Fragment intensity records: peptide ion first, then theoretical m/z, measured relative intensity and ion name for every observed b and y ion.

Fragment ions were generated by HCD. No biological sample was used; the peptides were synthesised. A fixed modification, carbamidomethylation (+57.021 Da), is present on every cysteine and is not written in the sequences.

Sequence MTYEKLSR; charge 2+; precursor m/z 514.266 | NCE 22
175.119 6 y1
233.095 43 b2
262.151 13 y2
375.235 21 y3
396.159 5 b3
398.222 100 y6(2+)
448.745 64 y7(2+)
503.330 36 y4
525.201 18 b4
632.373 28 y5
653.296 4 b5
766.380 5 b6
795.436 52 y6
853.412 3 b7
896.484 20 y7

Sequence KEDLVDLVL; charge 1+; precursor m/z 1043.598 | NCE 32
258.145 18 b2
373.172 33 b3
486.256 37 b4
585.324 90 b5
700.351 97 b6
813.435 92 b7
912.504 100 b8

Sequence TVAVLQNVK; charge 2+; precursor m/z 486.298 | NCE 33
147.113 60 y1
201.123 79 b2
246.181 6 y2
272.160 25 b3
360.224 15 y3
488.283 16 y4
601.367 41 y5
700.435 20 y6
771.472 100 y7

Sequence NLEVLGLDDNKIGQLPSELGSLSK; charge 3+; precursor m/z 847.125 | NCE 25
147.113 1 y1
228.134 100 b2
234.145 5 y2
347.229 3 y3
357.177 78 b3
434.261 2 y4
456.245 69 b4
459.251 29 y9(2+)
491.282 8 y5
515.793 6 y10(2+)
569.329 21 b5
579.822 1 y11(2+)
604.366 5 y6
606.317 1 b11(2+)
626.351 7 b6
662.859 1 b12(2+)
664.875 1 y13(2+)
691.370 1 b13(2+)
728.922 2 y14(2+)
733.409 2 y7
739.435 5 b7
755.399 7 b14(2+)
785.944 7 y15(2+)
811.941 5 b15(2+)
820.441 4 y8
843.457 6 y16(2+)
854.462 1 b8
900.971 18 y17(2+)
917.494 60 y9
957.513 11 y18(2+)
986.023 71 y19(2+)
1030.578 8 y10
1042.565 50 y20(2+)
1092.099 24 y21(2+)
1153.616 1 b22(2+)
1156.621 22 y22(2+)
1158.636 2 y11
1211.627 2 b11
1215.658 11 y12
1324.711 2 b12
1328.742 3 y13
1381.732 1 b13
1456.837 1 y14
1509.791 1 b14
1570.880 1 y15
1622.875 2 b15

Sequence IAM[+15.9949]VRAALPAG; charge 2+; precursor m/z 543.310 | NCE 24
147.076 1 y2
185.128 3 b2
244.129 100 y3
329.689 1 b6(2+)
332.164 1 b3
357.213 9 y4
365.207 3 b7(2+)
421.749 10 b8(2+)
431.232 1 b4
451.250 1 y9(2+)
470.276 21 b9(2+)
486.768 1 y10(2+)
499.287 1 y6
505.794 15 b10(2+)
587.333 1 b5
655.389 2 y7
658.370 2 b6
729.408 12 b7
754.457 2 y8
842.492 93 b8
901.492 4 y9
972.530 2 y10

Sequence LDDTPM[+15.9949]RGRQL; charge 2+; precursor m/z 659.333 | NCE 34
229.118 12 b2
260.160 4 y2
344.145 16 b3
437.240 8 y7(2+)
445.193 10 b4
473.283 9 y4
487.764 100 y8(2+)
529.756 12 b9(2+)
545.277 65 y9(2+)
593.785 6 b10(2+)
602.791 62 y10(2+)

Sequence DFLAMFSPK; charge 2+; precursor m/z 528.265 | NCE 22
147.113 1 y1
244.166 8 y2
263.103 89 b2
305.157 1 y5(2+)
331.198 14 y3
340.675 1 y6(2+)
376.187 35 b3
397.217 15 y7(2+)
447.224 17 b4
470.752 2 y8(2+)
478.266 16 y4
578.264 4 b5
609.307 39 y5
680.344 100 y6
725.333 3 b6
793.428 78 y7
812.365 2 b7
909.417 1 b8
940.496 1 y8

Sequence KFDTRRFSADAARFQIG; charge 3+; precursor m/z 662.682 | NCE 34
189.123 26 y2
276.171 5 b2
391.198 18 b3
402.727 10 b6(2+)
464.250 4 y4
476.262 5 b7(2+)
518.265 6 y10(2+)
555.296 6 b9(2+)
612.810 100 b10(2+)
648.346 27 b5
669.849 11 y12(2+)
683.847 11 b12(2+)
691.389 6 y6
762.426 76 y7
798.424 23 y14(2+)
835.432 18 b14(2+)
855.937 8 y15(2+)
877.453 25 y8
899.461 7 b15(2+)
929.471 12 y16(2+)
948.490 8 y9
1035.522 7 y10

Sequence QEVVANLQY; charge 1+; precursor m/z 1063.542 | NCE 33
182.081 2 y1
258.108 66 b2
310.140 18 y2
357.177 100 b3
423.224 5 y3
456.245 28 b4
527.282 21 b5
537.267 3 y4
641.325 16 b6
707.372 2 y6
754.409 10 b7
882.468 3 b8

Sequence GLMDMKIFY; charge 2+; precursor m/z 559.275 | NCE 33
171.113 65 b2
182.081 100 y1
302.153 7 b3
329.150 45 y2
417.180 19 b4
442.234 4 y3
468.738 1 b8(2+)
474.222 7 y7(2+)
530.764 1 y8(2+)
548.221 15 b5
570.329 22 y4
676.316 7 b6
701.369 27 y5
789.400 37 b7
816.396 39 y6
936.468 16 b8
947.437 21 y7

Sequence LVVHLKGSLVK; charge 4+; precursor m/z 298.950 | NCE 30
147.113 100 y1
211.143 5 y6(3+)
213.160 9 b2
246.181 40 y2
294.524 27 y8(3+)
327.547 5 y9(3+)
359.265 10 y3
372.753 7 y7(2+)
441.282 76 y8(2+)
446.297 8 y4
490.816 29 y9(2+)
503.319 38 y5
631.414 49 y6
744.498 49 y7
834.520 8 b8